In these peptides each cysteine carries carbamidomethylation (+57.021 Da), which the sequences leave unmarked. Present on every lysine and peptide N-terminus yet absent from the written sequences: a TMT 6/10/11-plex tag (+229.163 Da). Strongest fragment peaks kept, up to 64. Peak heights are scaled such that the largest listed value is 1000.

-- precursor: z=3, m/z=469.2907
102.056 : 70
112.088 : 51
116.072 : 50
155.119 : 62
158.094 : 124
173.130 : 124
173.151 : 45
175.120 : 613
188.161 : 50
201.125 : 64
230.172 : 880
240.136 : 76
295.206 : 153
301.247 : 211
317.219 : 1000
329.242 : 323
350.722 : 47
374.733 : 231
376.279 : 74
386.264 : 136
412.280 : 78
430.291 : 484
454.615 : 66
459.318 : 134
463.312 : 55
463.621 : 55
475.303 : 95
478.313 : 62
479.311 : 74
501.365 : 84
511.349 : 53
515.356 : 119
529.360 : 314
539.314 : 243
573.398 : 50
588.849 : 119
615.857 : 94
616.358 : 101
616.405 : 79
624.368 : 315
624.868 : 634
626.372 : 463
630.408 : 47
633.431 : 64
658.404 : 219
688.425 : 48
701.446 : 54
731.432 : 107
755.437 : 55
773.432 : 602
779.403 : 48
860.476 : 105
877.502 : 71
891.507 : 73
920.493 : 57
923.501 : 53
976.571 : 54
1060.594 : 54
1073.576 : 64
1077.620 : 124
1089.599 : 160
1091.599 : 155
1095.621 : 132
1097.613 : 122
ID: VTVEDTKR [99%]
Chemical formula: C55[13C]8H110N14[15N]2O19
Calculated mass: 1404.8342 Da
Error: +11.4 ppm
Share of listed intensity explained: 63%
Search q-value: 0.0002
Protein match: Peptidase M16 domain protein (Dhaf_3667, B8FQZ7)
Position in protein: 380-387
Species: Desulfitobacterium hafniense
Neutral mass: 1404.850 Da
Identified fragments: imm E (102.056), imm R-NH3 (112.088), y1-NH3 (158.094), internal TV-CO (173.130), y1 (175.120), internal TV (201.125), tag ion (230.172), a1 (301.247), y3²⁺ (317.219), b1 (329.242), y4²⁺ (374.733), b2-H2O (412.280), b2 (430.291), internal TK (459.318), a3 (501.365), b3-H2O (511.349), y2-NH3 (515.356), b3 (529.360), y7²⁺ (539.314), y3-NH3 (616.405), a4 (630.408), y3 (633.431), b4 (658.404), y4-NH3 (731.432), b5 (773.432), y5-NH3 (860.476), y5 (877.502), y6 (976.571), y7-NH3 (1060.594), y7 (1077.620)

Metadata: Sample species: Desulfitobacterium hafniense DCB-2. Sample details: strain: DCB-2; material: cells; extract: OFF-Gel peptide fraction; fraction: 07. Enzyme: trypsin. Recorded with HCD fragmentation (instrument: Orbitrap Fusion Lumos).